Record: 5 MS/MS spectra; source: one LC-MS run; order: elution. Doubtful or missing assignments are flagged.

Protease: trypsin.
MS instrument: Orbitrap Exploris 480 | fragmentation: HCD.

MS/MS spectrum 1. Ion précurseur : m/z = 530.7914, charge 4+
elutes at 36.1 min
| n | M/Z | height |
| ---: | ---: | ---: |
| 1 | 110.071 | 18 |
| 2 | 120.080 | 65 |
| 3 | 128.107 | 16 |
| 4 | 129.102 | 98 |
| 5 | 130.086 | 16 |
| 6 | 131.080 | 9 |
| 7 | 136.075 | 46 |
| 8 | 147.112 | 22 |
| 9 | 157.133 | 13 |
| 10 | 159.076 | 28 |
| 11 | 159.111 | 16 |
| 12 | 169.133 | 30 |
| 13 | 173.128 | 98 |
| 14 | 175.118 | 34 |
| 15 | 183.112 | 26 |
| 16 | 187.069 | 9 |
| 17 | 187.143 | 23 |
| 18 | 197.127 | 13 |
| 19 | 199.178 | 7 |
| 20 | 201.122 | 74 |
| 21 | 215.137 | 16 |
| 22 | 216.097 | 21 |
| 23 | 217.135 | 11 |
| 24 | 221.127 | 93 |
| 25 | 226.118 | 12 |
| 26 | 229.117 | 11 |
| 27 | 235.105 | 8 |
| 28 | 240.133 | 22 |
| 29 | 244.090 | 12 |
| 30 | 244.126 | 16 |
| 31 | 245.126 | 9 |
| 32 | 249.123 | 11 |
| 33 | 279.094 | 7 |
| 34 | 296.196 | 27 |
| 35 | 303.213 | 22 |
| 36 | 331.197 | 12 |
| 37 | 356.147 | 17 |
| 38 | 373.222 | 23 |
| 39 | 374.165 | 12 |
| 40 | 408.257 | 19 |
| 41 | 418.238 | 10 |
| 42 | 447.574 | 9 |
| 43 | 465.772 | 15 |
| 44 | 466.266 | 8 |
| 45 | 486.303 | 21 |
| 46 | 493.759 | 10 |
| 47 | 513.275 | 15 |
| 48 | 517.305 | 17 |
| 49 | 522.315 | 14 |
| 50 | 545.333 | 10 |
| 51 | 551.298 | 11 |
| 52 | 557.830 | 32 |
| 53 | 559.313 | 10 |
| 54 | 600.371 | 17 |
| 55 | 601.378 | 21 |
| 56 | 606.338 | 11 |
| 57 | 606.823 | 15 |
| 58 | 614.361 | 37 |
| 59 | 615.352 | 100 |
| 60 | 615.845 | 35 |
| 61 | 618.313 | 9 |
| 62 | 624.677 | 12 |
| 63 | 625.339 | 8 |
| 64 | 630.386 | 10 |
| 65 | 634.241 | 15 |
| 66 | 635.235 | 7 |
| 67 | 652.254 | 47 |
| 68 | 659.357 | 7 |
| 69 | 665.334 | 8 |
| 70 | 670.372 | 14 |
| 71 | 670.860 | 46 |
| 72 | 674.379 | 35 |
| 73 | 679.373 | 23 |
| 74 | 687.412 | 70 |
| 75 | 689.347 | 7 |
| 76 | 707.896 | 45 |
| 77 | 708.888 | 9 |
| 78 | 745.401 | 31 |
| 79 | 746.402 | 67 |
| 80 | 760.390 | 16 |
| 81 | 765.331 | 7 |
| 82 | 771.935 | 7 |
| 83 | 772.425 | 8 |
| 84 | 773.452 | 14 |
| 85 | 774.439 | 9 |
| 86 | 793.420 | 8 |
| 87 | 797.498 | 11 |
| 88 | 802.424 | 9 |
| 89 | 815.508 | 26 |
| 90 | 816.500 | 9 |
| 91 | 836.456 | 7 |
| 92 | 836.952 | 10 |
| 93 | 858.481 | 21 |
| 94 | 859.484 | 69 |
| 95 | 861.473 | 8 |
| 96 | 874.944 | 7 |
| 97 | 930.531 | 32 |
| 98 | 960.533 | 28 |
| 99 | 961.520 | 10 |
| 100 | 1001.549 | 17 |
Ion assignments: 147.112 -> y1 +K; 303.213 -> y2 +R; 545.333 -> y4 +EL; 674.379 -> y5 +E; 773.452 -> y6 +V; 1001.549 -> y8 +DL; 615.845 -> y10^2 +TK; 659.357 -> y11^2 +S; 707.896 -> y12^2 +P; 771.935 -> y13^2 +K; 836.456 -> y14^2 +E; 624.677 -> y16^3 +SL; 249.123 -> b2 +TF; 129.102 -> y1-18; 130.086 -> y1-17; 689.347 -> b6-17; 551.298 -> b10-18^2; 221.127 -> a2; 120.080 -> immonium F; 836.952 -> y14^2 M+1
Top hit: TFSLEKPSTKDLVEELRK (confident)
Mods: none; Chemical formula: C94H158N24O31; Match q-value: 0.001

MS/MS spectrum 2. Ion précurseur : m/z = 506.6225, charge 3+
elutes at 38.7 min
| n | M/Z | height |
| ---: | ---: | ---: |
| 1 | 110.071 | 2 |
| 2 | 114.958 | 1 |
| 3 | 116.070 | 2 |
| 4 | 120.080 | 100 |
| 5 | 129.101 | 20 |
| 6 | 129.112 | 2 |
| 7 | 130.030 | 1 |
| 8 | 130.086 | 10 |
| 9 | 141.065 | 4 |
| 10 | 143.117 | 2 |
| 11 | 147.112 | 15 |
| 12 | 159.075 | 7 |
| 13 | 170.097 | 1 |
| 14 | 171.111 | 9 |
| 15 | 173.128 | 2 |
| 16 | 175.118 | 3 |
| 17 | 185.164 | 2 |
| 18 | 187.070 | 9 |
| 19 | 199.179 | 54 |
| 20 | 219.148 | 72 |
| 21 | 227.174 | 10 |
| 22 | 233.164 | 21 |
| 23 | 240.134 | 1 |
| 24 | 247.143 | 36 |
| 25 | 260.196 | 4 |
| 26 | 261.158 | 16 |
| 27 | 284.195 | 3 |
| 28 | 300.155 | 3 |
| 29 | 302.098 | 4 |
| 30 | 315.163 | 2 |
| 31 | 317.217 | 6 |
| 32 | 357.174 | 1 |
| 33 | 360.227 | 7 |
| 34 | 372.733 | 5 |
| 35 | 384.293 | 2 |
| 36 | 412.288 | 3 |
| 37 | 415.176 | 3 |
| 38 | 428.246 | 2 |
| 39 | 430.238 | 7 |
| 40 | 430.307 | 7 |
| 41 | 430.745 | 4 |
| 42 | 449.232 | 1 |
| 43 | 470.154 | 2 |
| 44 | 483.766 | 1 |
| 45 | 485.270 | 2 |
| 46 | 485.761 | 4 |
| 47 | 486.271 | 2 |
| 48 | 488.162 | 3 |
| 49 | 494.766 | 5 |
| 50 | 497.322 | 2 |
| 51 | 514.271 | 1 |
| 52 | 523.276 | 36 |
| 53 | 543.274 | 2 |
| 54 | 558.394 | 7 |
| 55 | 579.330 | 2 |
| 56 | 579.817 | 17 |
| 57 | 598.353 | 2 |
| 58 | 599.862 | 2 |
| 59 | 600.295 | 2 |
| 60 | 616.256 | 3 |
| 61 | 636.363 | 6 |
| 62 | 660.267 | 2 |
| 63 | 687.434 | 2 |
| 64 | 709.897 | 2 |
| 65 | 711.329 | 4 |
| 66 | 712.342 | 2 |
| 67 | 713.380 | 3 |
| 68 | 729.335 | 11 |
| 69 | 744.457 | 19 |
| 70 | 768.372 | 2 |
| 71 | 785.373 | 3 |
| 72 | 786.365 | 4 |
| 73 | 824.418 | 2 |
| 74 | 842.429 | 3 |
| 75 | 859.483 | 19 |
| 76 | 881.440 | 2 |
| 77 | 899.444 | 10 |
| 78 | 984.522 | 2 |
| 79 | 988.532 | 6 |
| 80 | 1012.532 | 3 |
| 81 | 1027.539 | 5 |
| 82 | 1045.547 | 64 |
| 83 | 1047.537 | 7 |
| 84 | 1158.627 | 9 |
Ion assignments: 147.112 -> y1 +K; 260.196 -> y2 +I; 317.217 -> y3 +G; 430.307 -> y4 +I; 558.394 -> y5 +K; 687.434 -> y6 +E; 744.457 -> y7 +G; 372.733 -> y7^2; 859.483 -> y8 +D; 430.238 -> y8^2; 988.532 -> y9 +E; 494.766 -> y9^2; 1045.547 -> y10 +G; 523.276 -> y10^2; 1158.627 -> y11 +I; 579.817 -> y11^2; 636.363 -> y12^2 +L; 709.897 -> y13^2 +F; 247.143 -> b2 +VF; 360.227 -> b3 +L; 129.101 -> y1-18; 130.086 -> y1-17; 412.288 -> y4-18; 485.761 -> y9-18^2; 1027.539 -> y10-18; 514.271 -> y10-18^2; 219.148 -> a2; 143.117 -> internal IG-28; 159.075 -> internal GE-28; 171.111 -> internal IG; 187.070 -> internal GE; 199.179 -> internal LI-28; 227.174 -> internal LI; 233.164 -> internal FL-28; 261.158 -> internal FL; 284.195 -> internal LIG; 300.155 -> internal IGE; 302.098 -> internal GED; 315.163 -> internal GEK; 428.246 -> internal GEKI; 120.080 -> immonium F
Top hit: VFLIGEDGEKIGIK (confident)
Mods: none; Chemical formula: C70H116N16O21; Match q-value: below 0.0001

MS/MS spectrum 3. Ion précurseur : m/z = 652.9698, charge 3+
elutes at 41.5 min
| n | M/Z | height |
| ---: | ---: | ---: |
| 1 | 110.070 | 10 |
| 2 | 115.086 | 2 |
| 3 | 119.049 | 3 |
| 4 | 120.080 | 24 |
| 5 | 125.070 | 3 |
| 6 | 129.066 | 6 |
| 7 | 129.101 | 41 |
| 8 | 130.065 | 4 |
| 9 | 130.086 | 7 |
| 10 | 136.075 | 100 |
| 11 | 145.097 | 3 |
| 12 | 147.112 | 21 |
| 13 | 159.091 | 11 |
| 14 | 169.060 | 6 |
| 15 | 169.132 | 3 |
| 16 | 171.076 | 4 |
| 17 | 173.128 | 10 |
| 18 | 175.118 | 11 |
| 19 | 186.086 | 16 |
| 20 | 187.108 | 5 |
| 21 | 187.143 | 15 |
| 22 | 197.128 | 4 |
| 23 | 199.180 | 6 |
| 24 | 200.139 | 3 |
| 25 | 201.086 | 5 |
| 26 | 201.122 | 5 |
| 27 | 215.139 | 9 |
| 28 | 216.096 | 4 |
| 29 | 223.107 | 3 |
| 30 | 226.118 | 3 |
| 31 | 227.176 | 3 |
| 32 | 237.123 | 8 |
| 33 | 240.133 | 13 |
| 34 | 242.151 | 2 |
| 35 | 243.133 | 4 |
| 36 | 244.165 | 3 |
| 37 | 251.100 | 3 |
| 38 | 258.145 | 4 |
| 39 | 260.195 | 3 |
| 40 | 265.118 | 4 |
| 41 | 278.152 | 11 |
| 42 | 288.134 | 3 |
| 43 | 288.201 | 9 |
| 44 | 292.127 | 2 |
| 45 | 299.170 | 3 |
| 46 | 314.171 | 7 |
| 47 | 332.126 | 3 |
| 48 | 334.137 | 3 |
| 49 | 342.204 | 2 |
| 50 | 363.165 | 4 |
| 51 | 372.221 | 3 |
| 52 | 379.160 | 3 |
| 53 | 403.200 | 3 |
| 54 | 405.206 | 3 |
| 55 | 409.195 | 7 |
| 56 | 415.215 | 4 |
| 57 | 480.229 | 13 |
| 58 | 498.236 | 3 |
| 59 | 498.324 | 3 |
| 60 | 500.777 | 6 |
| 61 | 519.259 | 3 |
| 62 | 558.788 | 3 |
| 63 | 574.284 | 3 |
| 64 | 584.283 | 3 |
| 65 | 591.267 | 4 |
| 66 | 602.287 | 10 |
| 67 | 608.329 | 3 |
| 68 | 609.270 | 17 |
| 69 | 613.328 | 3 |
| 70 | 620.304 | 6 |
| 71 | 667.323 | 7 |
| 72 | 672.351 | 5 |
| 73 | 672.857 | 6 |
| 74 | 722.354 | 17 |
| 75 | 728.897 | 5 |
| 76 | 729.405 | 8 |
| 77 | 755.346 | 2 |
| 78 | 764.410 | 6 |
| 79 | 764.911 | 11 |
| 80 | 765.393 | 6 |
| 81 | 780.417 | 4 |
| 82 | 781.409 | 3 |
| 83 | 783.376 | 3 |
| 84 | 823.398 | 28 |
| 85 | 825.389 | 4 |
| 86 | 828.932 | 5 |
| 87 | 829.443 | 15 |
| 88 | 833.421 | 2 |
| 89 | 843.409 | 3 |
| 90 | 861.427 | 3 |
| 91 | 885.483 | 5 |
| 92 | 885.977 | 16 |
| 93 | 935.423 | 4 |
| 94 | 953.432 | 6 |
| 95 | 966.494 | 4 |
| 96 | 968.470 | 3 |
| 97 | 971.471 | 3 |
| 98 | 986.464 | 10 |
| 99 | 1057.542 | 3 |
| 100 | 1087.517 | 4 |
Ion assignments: 147.112 -> y1 +K; 278.152 -> y2 +M; 409.195 -> y3 +M; 480.229 -> y4 +A; 609.270 -> y5 +E; 722.354 -> y6 +L; 823.398 -> y7 +T; 986.464 -> y8 +Y; 1087.517 -> y9 +T; 258.145 -> b2 +EK; 405.206 -> b3 +F; 620.304 -> b6 +SGA; 783.376 -> b7 +Y; 129.101 -> y1-18; 130.086 -> y1-17; 591.267 -> y5-18; 403.200 -> y7-18^2; 968.470 -> y8-18; 240.133 -> b2-18; 602.287 -> b6-18; 953.432 -> b9-18; 129.066 -> internal GA; 187.143 -> internal TL-28; 197.128 -> internal TL-18; 201.086 -> internal EA; 215.139 -> internal TL; 216.096 -> internal SGA; 223.107 -> internal YS-28; 237.123 -> internal TY-28; 243.133 -> internal LE; 251.100 -> internal YS; 265.118 -> internal TY; 292.127 -> internal FSG; 314.171 -> internal LEA; 332.126 -> internal EAM; 363.165 -> internal FSGA; 379.160 -> internal SGAY; 415.215 -> internal TLEA; 120.080 -> immonium F; 136.075 -> immonium Y
Top hit: EKFSGAYSTYTLEAMMK (confident)
Mods: none; Chemical formula: C87H133N19O28S2; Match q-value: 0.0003

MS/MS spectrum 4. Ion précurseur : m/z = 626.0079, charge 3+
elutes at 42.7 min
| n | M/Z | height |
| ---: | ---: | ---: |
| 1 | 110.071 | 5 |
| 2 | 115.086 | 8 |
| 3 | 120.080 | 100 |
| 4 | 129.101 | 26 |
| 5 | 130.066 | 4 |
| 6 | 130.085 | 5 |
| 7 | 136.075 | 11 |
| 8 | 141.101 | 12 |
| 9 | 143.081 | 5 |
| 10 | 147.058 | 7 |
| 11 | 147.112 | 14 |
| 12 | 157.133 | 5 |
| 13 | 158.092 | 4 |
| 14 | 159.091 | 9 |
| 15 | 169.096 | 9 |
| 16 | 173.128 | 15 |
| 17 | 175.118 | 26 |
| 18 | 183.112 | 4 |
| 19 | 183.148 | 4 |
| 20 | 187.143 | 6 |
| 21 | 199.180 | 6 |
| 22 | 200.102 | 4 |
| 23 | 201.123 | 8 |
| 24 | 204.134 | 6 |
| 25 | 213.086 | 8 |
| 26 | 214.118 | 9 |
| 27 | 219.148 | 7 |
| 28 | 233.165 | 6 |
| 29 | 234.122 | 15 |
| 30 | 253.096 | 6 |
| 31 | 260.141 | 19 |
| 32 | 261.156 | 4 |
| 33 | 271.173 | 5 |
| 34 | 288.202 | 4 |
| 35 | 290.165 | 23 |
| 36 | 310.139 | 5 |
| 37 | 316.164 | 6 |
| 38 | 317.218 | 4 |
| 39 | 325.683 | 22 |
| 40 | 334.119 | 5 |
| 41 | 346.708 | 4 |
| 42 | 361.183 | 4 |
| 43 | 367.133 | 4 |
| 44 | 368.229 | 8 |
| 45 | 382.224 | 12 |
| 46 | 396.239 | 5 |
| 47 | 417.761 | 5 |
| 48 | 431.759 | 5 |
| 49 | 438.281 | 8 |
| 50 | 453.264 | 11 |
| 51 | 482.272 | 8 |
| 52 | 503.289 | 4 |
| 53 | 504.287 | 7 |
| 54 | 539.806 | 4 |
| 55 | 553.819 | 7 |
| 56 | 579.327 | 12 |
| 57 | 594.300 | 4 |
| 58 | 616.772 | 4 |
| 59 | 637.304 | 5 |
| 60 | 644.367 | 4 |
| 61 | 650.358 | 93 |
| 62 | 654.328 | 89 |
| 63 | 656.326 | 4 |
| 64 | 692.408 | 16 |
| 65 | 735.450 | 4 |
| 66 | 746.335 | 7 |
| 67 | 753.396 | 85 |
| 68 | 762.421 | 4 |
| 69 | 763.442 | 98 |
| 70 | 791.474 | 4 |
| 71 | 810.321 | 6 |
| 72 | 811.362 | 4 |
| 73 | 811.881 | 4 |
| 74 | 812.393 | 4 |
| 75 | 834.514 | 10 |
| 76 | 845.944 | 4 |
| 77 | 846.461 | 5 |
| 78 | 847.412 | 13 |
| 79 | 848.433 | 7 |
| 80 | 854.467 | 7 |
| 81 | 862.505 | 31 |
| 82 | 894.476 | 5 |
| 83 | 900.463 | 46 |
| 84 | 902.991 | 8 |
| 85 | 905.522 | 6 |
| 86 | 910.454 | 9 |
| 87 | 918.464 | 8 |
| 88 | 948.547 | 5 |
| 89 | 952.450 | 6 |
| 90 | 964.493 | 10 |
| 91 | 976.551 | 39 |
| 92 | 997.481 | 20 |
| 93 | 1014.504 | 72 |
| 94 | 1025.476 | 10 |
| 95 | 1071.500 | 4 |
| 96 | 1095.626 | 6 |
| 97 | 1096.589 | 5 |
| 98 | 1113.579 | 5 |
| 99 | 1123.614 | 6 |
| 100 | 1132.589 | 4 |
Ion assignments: no ion series assigned
Top hit: unassigned

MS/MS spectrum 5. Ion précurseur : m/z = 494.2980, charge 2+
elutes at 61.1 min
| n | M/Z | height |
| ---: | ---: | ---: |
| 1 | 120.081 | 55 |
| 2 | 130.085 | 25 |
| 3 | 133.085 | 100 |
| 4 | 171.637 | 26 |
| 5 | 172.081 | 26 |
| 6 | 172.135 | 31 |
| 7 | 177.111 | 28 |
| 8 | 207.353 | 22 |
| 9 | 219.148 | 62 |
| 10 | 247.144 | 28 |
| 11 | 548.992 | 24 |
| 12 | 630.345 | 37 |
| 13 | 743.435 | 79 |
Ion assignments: 630.345 -> y5; 130.085 -> y1-17
Top hit: KTKNIQQK (tentative)